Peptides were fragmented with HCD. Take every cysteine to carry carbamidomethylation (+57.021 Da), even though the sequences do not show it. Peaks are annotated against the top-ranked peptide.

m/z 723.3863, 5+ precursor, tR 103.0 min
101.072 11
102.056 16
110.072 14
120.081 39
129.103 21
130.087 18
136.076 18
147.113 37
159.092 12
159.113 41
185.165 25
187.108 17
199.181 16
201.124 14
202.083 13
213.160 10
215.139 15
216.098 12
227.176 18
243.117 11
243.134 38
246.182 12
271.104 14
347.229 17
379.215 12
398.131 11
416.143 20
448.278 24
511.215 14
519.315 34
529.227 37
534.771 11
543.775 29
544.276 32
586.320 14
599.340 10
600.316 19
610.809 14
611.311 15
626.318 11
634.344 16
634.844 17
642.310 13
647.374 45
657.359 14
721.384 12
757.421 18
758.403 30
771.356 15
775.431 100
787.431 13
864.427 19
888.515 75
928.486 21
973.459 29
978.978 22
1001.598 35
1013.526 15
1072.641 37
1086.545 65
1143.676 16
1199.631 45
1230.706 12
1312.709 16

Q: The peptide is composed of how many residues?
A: It has 34 residues.

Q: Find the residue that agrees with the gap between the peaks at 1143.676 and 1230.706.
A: The spacing comes out at 87.030. That corresponds to serine (S), residue mass 87.032.

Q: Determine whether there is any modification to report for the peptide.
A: No modifications to list.

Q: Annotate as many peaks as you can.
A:
ion	m/z
imm. Q	101.072
imm. E	102.056
y1-H2O	129.103
y1-NH3	130.087
y1	147.113
a2	159.113
int LV-CO	185.165
b2	187.108
int LI-CO	199.181
int TV	201.124
int SN	202.083
int LV	213.160
int EL-CO	215.139
int SQ	216.098
int LI	227.176
int EL	243.134
y2	246.182
y3	347.229
y7-H2O++	379.215
int EGND	416.143
y4	448.278
y5	519.315
b10-H2O++	534.771
b10++	543.775
b10++ iso1	544.276
b11++	600.316
y6	647.374
b13++	721.384
y7-H2O	757.421
y7-NH3	758.403
y7	775.431
b16++	864.427
y8	888.515
b9	973.459
y9	1001.598
y10	1072.641
b10	1086.545
y11	1143.676
b11	1199.631
y12	1230.706
b12	1312.709

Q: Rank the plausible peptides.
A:
#1 SVSQAQKDELILEGNDIELVSNSAALIQQATTVK (0.99)